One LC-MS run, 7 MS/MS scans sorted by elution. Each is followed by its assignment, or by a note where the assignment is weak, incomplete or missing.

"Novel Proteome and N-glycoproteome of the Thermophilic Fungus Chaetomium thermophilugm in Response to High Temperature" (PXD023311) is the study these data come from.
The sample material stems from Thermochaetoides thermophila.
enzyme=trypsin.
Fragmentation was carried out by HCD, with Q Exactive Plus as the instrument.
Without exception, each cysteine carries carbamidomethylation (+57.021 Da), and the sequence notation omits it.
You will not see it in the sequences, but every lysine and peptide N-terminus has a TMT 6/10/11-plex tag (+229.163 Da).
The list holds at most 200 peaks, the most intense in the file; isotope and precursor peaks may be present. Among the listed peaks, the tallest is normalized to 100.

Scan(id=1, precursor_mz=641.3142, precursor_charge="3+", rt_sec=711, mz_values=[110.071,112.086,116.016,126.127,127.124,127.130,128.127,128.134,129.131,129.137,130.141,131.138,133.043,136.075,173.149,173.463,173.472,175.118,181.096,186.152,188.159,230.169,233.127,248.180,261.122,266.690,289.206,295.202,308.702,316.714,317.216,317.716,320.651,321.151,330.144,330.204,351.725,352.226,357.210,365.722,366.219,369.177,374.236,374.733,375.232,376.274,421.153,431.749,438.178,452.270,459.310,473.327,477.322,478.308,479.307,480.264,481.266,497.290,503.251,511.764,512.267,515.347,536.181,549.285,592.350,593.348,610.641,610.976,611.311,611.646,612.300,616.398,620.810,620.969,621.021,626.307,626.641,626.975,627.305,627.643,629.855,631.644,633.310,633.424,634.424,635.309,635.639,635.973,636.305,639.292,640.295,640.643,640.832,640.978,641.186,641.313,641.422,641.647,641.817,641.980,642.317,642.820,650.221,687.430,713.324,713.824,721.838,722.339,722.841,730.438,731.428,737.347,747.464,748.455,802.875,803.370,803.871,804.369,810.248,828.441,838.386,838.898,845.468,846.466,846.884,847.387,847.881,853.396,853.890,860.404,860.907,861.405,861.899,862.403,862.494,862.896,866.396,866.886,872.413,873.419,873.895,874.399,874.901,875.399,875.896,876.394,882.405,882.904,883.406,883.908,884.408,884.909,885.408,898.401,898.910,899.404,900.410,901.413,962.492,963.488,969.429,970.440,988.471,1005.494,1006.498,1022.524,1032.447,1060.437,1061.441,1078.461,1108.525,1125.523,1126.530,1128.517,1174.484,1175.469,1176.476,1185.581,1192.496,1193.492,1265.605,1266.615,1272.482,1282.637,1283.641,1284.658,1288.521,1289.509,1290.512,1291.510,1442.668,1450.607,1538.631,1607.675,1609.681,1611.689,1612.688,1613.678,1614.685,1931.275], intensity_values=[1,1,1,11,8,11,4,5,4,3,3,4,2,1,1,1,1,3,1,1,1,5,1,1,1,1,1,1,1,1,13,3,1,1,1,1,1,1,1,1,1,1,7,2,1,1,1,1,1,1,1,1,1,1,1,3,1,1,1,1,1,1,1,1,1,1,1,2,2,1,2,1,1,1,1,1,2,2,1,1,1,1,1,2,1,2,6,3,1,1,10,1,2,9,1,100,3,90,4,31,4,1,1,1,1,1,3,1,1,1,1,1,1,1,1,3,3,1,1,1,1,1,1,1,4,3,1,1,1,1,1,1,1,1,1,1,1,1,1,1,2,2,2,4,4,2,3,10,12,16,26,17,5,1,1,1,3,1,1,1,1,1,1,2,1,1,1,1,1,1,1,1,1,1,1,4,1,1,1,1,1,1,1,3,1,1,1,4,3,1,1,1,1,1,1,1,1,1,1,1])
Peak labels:
641.313: p+++
641.647: p+++ isotope
641.980: p+++ 2nd isotope
317.216: y3++
127.130: tag reporter
126.127: tag reporter
127.124: tag reporter
635.639: p-NH3+++
230.169: intact tag
128.134: tag reporter
1289.509: b8
129.131: tag reporter
128.127: tag reporter
642.317: p+++ 3rd isotope
131.138: tag reporter
129.137: tag reporter
175.118: y1
130.141: tag reporter
317.716: y3++ isotope
900.410: b5
882.405: b5-H2O
635.973: p-NH3+++ isotope
803.370: y10++
1282.637: y8
480.264: b2
721.838: y9++
803.871: y10++ isotope
1290.512: b8 isotope
635.309: p-H2O+++
133.043: immonium C(cam)
612.300: a3
633.424: y3
1005.494: y6-NH3
845.468: y5-NH3
616.398: y3-NH3
901.413: b5 isotope
1283.641: y8 isotope
136.075: immonium Y
872.413: a5
722.339: y9++ isotope
1265.605: y8-NH3
1174.484: b7
1022.524: y6
862.494: y5
748.455: y4
804.369: y10++ 2nd isotope
515.347: y2-NH3
1060.437: b6
633.310: y8-NH3++
1032.447: a6
731.428: y4-NH3
511.764: y6++
289.206: a1
112.086: immonium R-NH3
431.749: y5++
365.722: y4-H2O++
713.324: y9-NH3++
1185.581: y7
452.270: a2
421.153: internal YCP
1291.510: b8 2nd isotope
366.219: y4-NH3++
730.438: y4-H2O
636.305: p-NH3+++ 2nd isotope
650.221: internal PYCNN(+0.98)
846.466: y5-NH3 isotope
713.824: y9-NH3++ isotope
1061.441: b6 isotope
1006.498: y6-NH3 isotope
737.347: b4
873.419: a5 isotope
634.424: y3 isotope
1266.615: y8-NH3 isotope
1272.482: b8-NH3
481.266: b2 isotope
503.251: y6-NH3++
512.267: y6++ isotope
722.841: y9++ 2nd isotope
308.702: y3-NH3++
266.690: y2++
1442.668: y9
Leading candidate: SYCPYCNN(+0.98)TKR, 0.85; else SYCPYCN(+0.98)NTKR, 0.15
Localization is not certain.

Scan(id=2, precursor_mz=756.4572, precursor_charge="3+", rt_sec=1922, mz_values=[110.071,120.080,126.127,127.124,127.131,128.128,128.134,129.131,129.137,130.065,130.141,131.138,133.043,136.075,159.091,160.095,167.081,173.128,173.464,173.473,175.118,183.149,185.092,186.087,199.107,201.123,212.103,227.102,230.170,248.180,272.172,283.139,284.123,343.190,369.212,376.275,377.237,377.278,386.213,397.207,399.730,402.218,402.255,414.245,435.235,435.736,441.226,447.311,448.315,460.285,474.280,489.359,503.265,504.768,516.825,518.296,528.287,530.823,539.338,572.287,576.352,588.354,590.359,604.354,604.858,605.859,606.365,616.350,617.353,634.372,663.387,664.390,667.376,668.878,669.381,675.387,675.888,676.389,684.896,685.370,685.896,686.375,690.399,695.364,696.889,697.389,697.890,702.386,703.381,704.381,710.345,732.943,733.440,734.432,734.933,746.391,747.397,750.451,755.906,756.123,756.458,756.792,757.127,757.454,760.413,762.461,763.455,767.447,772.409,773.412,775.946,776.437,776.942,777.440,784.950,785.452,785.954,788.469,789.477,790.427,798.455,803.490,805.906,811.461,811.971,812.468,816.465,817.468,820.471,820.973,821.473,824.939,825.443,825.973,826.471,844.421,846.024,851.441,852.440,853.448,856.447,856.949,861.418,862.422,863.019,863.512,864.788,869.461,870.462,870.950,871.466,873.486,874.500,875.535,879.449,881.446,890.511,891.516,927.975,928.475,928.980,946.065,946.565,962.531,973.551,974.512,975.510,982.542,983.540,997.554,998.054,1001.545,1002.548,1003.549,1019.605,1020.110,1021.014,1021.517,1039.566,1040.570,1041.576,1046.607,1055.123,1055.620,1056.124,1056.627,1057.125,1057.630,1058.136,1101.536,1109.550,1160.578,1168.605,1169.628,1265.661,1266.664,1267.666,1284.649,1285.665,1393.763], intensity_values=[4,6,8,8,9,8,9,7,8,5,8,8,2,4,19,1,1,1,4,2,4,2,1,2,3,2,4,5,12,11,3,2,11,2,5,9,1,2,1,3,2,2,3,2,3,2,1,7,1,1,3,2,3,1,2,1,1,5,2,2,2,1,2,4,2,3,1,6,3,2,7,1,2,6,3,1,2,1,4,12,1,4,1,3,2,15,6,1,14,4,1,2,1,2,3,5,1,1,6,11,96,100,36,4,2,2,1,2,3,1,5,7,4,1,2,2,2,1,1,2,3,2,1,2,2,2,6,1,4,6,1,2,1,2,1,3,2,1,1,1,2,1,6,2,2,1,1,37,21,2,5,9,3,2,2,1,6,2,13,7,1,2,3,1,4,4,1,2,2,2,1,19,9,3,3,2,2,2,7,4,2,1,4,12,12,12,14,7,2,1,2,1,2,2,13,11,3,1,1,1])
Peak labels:
756.792: p+++ isotope
756.458: p+++
757.127: p+++ 2nd isotope
230.170: intact tag
376.275: y1
127.131: tag reporter
128.134: tag reporter
126.127: tag reporter
129.137: tag reporter
130.141: tag reporter
127.124: tag reporter
128.128: tag reporter
131.138: tag reporter
129.131: tag reporter
120.080: immonium F
946.565: y12++ isotope
377.278: y1 isotope
846.024: y10++
803.490: b5
732.943: y8++
946.065: y12++
825.973: b10++
489.359: y2
690.399: b4
789.477: y9++
377.237: b1
733.440: y8++ isotope
826.471: b10++ isotope
Leading candidate: FAELLPEKIEQIK with a sodium ion in place of a proton (+21.982 Da); the site is not settled, 0.30; else something unlisted, 0.70

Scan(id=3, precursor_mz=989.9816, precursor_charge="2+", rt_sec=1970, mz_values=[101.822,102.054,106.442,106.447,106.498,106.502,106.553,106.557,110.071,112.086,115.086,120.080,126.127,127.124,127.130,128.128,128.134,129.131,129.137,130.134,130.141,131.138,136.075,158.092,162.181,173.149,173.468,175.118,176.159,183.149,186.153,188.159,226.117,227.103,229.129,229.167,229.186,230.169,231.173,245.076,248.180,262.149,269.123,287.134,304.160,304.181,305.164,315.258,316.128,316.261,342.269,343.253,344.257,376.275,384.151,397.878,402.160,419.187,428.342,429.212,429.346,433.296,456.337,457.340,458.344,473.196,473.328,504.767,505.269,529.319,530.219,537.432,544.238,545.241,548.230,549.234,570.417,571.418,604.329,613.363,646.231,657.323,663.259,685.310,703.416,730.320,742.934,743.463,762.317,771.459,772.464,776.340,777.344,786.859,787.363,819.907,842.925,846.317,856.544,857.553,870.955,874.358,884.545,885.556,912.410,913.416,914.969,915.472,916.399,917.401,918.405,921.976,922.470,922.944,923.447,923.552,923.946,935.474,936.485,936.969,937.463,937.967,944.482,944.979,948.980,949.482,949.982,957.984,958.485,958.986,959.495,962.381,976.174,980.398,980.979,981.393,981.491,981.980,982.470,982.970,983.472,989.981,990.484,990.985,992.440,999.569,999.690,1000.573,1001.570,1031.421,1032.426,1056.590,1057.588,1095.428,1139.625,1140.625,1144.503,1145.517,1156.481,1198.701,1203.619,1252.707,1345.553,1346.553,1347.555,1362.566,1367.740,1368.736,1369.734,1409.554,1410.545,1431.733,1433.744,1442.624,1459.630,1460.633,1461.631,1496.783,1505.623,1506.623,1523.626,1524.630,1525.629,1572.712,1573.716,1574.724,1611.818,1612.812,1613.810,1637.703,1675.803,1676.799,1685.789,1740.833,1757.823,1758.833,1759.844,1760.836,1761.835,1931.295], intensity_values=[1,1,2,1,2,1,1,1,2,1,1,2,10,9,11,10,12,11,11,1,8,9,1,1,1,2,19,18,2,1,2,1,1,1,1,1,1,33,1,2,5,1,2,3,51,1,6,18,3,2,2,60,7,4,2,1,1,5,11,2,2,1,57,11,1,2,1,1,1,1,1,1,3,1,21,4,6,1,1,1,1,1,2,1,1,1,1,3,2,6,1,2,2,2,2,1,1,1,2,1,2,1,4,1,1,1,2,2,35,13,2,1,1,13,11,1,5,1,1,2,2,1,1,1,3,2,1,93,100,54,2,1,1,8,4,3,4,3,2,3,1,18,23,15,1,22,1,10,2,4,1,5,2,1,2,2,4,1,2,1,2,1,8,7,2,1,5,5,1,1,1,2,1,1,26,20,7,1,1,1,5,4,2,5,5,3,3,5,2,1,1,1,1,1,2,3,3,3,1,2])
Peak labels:
958.485: p-CH4SO++ isotope
957.984: p-CH4SO++
343.253: b1
456.337: b2
958.986: p-CH4SO++ 2nd isotope
304.160: y2
916.399: y8-CH4SO
230.169: intact tag
1459.630: y12-CH4SO
990.484: p++ isotope
999.569: b6
548.230: y4
1460.633: y12-CH4SO isotope
315.258: a1
989.981: p++
175.118: y1
990.985: p++ 2nd isotope
917.401: y8-CH4SO isotope
128.134: tag reporter
428.342: a2
129.131: tag reporter
457.340: b2 isotope
129.137: tag reporter
127.130: tag reporter
1000.573: b6 isotope
126.127: tag reporter
128.128: tag reporter
127.124: tag reporter
131.138: tag reporter
980.398: y8
130.141: tag reporter
1461.631: y12-CH4SO 2nd isotope
344.257: b1 isotope
305.164: y2 isotope
771.459: b4
1572.712: y13-CH4SO
1368.736: b10-CH4SO isotope
1056.590: b7
1573.716: y13-CH4SO isotope
1523.626: y12
1367.740: b10-CH4SO
419.187: y3
884.545: b5
1031.421: y9-CH4SO
1144.503: y10-CH4SO
980.979: p-H2O++
1524.630: y12 isotope
549.234: y4 isotope
287.134: y2-NH3
743.463: a4
1574.724: y13-CH4SO 2nd isotope
544.238: internal PW(+31.99)LD
981.393: y8 isotope
316.128: internal PW(+31.99)
918.405: y8-CH4SO 2nd isotope
429.212: internal LPW(+31.99)
1525.629: y12 2nd isotope
1001.570: b6 2nd isotope
316.261: a1 isotope
663.259: y5
856.544: a5
1139.625: b8-CH4SO
1203.619: b8
776.340: y6
1057.588: b7 isotope
429.346: a2 isotope
959.495: p-CH4SO++ 3rd isotope
1140.625: b8-CH4SO isotope
777.344: y6 isotope
762.317: y12++
245.076: internal DE
1431.733: b10
545.241: internal PW(+31.99)LD isotope
646.231: y5-NH3
1369.734: b10-CH4SO 2nd isotope
130.134: tag reporter
158.092: y1-NH3
962.381: y8-H2O
1409.554: y11-NH3
1505.623: y12-H2O
1496.783: b11-CH4SO
772.464: b4 isotope
857.553: a5 isotope
1032.426: y9-CH4SO isotope
402.160: y3-NH3
1675.803: b12
1506.623: y12-H2O isotope
530.219: y4-H2O
231.173: intact tag isotope
458.344: b2 2nd isotope
730.320: y12-CH4SO++
1252.707: b9-CH4SO
885.556: b5 isotope
102.054: immonium E
112.086: immonium R-NH3
1676.799: b12 isotope
1095.428: y9
Leading candidate: LLPW(+31.99)LDGM(+15.99)LDEDER, 0.90

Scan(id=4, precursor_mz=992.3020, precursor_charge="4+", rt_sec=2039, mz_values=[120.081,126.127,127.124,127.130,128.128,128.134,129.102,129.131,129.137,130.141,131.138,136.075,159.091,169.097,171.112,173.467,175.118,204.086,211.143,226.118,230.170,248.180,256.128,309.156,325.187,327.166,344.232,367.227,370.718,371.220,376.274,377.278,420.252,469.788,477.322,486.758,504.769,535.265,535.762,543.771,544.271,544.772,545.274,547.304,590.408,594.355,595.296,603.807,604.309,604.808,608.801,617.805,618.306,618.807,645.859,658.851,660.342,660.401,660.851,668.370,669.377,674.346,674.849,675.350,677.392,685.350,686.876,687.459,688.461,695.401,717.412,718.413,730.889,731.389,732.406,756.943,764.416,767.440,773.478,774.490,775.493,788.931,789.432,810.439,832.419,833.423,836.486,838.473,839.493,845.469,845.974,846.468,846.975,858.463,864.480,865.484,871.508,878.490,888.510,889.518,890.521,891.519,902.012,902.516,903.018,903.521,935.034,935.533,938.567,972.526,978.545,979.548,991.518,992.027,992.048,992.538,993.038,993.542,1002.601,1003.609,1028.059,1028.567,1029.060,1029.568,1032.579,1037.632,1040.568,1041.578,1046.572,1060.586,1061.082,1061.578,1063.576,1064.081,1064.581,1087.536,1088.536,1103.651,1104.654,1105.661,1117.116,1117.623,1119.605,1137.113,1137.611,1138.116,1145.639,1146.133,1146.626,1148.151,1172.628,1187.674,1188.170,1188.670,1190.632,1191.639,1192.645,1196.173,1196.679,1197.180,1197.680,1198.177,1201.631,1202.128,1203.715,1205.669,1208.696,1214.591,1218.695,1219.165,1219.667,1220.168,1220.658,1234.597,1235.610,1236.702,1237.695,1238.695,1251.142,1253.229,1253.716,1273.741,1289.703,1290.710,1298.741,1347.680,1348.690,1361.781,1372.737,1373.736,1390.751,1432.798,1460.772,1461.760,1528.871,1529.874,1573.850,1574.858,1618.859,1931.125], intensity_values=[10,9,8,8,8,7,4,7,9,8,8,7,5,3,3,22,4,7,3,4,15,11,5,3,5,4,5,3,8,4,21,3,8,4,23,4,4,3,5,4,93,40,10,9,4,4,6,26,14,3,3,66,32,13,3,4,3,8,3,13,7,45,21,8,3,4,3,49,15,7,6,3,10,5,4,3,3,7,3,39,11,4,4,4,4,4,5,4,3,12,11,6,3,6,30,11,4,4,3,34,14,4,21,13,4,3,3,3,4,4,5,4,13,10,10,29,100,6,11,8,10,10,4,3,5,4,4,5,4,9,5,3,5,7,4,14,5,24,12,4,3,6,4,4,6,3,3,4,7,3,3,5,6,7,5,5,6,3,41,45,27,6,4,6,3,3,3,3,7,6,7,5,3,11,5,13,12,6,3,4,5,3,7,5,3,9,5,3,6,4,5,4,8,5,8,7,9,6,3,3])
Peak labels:
376.274: y1
230.170: intact tag
1028.059: y13++
1028.567: y13++ isotope
120.081: immonium F
126.127: tag reporter
129.137: tag reporter
131.138: tag reporter
130.141: tag reporter
127.130: tag reporter
370.718: b4++
420.252: b5++
127.124: tag reporter
128.128: tag reporter
128.134: tag reporter
129.131: tag reporter
1064.081: y14++ isotope
1137.611: y15++ isotope
1202.128: y16++ isotope
1063.576: y14++
1037.632: b7
1029.060: y13++ 2nd isotope
469.788: b6++
1064.581: y14++ 2nd isotope
732.406: b13++
878.490: y10++
938.567: b6
371.220: b4++ isotope
1201.631: y16++
1137.113: y15++
756.943: y8++
935.034: y11++
1029.568: y13++ 3rd isotope
1208.696: b10
377.278: y1 isotope
839.493: b5
935.533: y11++ isotope
1138.116: y15++ 2nd isotope
Leading candidate: LLHM(+15.99)VVVGGGPTGVEFAGELQDFFQEDIKK isolated at M+2, 0.75; else something unlisted, 0.25

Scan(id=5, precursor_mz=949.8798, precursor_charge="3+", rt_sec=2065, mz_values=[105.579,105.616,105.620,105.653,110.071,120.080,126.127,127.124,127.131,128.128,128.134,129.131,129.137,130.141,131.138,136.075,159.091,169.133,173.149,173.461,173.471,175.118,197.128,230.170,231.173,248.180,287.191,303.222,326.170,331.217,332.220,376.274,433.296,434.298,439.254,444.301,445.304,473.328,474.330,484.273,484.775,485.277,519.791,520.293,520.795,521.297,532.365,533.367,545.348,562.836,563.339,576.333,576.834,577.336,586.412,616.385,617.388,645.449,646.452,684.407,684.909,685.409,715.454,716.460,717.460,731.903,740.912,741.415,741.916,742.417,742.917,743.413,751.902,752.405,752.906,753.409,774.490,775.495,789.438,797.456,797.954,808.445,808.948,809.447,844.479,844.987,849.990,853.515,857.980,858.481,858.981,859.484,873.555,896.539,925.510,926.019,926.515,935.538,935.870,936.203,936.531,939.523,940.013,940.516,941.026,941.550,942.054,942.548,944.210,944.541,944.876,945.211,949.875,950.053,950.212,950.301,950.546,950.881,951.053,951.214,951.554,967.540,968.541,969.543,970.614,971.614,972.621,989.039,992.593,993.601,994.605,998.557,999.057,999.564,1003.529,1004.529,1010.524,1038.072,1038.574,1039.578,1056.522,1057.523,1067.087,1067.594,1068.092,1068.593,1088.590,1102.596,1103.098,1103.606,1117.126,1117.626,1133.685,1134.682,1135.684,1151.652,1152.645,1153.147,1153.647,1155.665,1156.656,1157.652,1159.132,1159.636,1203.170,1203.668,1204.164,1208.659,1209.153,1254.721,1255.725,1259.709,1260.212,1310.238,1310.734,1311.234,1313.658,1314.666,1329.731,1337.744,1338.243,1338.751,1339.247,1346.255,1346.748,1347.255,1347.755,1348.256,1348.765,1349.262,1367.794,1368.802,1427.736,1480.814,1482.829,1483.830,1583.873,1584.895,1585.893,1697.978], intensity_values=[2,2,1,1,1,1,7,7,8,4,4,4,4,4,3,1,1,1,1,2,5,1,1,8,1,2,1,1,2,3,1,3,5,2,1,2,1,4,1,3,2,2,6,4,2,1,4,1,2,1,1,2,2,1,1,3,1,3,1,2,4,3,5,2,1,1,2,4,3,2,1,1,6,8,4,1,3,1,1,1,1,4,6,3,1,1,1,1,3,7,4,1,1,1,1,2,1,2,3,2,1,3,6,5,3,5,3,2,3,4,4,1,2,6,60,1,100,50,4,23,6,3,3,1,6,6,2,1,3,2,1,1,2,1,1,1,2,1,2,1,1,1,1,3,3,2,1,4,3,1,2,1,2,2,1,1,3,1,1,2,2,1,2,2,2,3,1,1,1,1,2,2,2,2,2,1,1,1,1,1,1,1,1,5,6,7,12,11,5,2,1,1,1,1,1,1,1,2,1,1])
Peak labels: nothing assigned
Leading candidate: unassigned

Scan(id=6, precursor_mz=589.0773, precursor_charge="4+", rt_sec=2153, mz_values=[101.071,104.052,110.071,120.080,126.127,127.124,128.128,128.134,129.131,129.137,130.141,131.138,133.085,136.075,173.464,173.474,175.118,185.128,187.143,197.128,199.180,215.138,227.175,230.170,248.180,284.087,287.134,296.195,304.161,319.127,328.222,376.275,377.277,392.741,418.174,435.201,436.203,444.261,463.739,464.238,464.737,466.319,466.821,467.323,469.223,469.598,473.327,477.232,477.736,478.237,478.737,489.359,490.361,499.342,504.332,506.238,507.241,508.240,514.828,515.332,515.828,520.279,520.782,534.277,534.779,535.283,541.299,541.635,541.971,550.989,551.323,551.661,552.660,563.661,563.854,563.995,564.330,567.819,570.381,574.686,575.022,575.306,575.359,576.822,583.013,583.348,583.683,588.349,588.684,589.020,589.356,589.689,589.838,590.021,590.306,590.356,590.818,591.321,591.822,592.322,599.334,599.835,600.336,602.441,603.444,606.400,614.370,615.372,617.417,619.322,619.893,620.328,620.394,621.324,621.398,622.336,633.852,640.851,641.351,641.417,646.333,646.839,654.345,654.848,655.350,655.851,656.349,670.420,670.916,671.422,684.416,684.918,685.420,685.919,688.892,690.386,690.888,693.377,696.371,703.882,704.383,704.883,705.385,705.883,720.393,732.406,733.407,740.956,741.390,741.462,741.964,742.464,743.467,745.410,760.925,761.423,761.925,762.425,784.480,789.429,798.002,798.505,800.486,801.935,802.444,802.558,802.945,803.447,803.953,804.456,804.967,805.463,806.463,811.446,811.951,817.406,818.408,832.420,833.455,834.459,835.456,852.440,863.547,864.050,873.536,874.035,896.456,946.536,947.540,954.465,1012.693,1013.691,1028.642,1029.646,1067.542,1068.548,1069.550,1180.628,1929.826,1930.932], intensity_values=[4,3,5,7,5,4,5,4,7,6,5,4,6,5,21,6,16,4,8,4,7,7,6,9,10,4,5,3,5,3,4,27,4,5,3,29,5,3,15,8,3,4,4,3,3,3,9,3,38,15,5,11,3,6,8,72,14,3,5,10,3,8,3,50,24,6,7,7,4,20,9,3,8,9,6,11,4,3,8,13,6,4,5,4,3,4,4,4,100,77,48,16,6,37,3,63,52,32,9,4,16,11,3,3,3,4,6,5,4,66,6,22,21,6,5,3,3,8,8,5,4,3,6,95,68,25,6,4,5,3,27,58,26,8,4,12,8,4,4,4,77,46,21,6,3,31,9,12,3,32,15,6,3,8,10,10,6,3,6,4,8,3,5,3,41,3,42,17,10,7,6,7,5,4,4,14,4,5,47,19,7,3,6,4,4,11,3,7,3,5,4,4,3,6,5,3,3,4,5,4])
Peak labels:
654.848: b9++
704.383: b10++
506.238: y4
655.350: b9++ isotope
619.322: y5
590.818: b8++
534.277: b7++
833.455: y7
704.883: b10++ isotope
802.945: b12-H2O++ isotope
802.444: b12-H2O++
477.736: b6++
591.321: b8++ isotope
732.406: y6
435.201: y3
655.851: b9++ 2nd isotope
534.779: b7++ isotope
620.328: y5 isotope
705.385: b10++ 2nd isotope
834.459: y7 isotope
803.447: b12-H2O++ 2nd isotope
175.118: y1
478.237: b6++ isotope
817.406: b5
507.241: y4 isotope
803.953: b12-H2O++ 3rd isotope
760.925: b11++
761.423: b11++ isotope
591.822: b8++ 2nd isotope
230.170: intact tag
733.407: y6 isotope
187.143: internal LT-CO
199.180: internal LL-CO
835.456: y7 2nd isotope
946.536: y8
215.138: internal LT
129.131: tag reporter
129.137: tag reporter
761.925: b11++ 2nd isotope
535.283: b7++ 2nd isotope
227.175: internal LL
656.349: b9++ 3rd isotope
705.883: b10++ 3rd isotope
110.071: immonium H
1067.542: b7
436.203: y3 isotope
954.465: b6
130.141: tag reporter
128.128: tag reporter
287.134: y2-NH3
304.161: y2
126.127: tag reporter
478.737: b6++ 2nd isotope
818.408: b5 isotope
127.124: tag reporter
811.951: b12++ isotope
131.138: tag reporter
811.446: b12++
592.322: b8++ 3rd isotope
646.333: b9-NH3++
197.128: internal LT-H2O
128.134: tag reporter
575.306: b3
1180.628: b8
185.128: internal LA
101.071: immonium Q
328.222: internal LTL
104.052: immonium M
646.839: b9-NH3++ isotope
444.261: b2
762.425: b11++ 3rd isotope
508.240: y4 2nd isotope
1069.550: b7 2nd isotope
1068.548: b7 isotope
947.540: y8 isotope
418.174: y3-NH3
469.223: b6-NH3++
Leading candidate: DVMQNHLLQVLTLLAMER, 0.99

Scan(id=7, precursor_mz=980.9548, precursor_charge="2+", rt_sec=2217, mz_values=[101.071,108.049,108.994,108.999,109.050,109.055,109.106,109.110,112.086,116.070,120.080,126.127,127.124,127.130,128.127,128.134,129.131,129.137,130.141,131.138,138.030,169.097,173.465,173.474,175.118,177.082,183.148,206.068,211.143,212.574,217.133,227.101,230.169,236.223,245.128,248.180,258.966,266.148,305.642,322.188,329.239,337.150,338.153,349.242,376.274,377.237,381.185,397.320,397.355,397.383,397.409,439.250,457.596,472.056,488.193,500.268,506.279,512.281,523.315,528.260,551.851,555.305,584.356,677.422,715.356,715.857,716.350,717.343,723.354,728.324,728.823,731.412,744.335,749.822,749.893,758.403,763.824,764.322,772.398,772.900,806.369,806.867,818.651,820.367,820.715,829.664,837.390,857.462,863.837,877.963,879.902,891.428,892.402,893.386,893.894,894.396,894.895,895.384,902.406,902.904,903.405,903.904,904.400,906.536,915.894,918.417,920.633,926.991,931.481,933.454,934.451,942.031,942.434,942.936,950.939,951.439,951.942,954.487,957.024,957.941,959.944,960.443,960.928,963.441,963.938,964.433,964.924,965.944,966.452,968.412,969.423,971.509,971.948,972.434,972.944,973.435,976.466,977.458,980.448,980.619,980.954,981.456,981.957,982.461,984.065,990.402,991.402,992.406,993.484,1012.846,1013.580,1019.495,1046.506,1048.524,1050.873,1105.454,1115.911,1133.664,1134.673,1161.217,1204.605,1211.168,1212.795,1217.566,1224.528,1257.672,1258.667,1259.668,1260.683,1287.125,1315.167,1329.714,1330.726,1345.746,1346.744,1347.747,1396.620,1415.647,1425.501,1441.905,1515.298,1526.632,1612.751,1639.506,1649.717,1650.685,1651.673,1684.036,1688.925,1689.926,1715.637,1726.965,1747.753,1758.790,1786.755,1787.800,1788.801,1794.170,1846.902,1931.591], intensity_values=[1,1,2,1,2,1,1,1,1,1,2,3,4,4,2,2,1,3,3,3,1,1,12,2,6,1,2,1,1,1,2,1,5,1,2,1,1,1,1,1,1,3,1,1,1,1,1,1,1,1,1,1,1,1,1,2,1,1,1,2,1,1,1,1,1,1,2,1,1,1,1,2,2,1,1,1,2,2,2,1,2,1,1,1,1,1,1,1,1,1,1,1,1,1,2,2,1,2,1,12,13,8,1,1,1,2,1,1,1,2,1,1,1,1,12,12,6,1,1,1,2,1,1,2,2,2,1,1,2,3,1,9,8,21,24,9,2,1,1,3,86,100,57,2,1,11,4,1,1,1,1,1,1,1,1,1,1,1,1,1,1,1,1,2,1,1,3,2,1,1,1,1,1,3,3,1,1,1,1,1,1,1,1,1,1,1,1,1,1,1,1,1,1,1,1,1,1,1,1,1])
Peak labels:
981.456: p++ isotope
980.954: p++
981.957: p++ 2nd isotope
972.944: p-NH3++ isotope
972.434: p-NH3++
990.402: b6
971.509: y7
971.948: p-H2O++
175.118: y1
230.169: intact tag
127.130: tag reporter
991.402: b6 isotope
127.124: tag reporter
131.138: tag reporter
130.141: tag reporter
129.137: tag reporter
126.127: tag reporter
982.461: p++ 3rd isotope
744.335: b4
528.260: b2
128.134: tag reporter
1217.566: y9
500.268: a2
120.080: immonium F
128.127: tag reporter
954.487: y7-NH3
857.462: y6
992.406: b6 2nd isotope
129.131: tag reporter
377.237: b1
1526.632: b10
322.188: y2
349.242: a1
1415.647: y11-H2O
112.086: immonium R-NH3
101.071: immonium Q
Leading candidate: FESEMDNFFQLFR with a sodium ion in place of a proton (+21.982 Da) (unlocalised), 0.90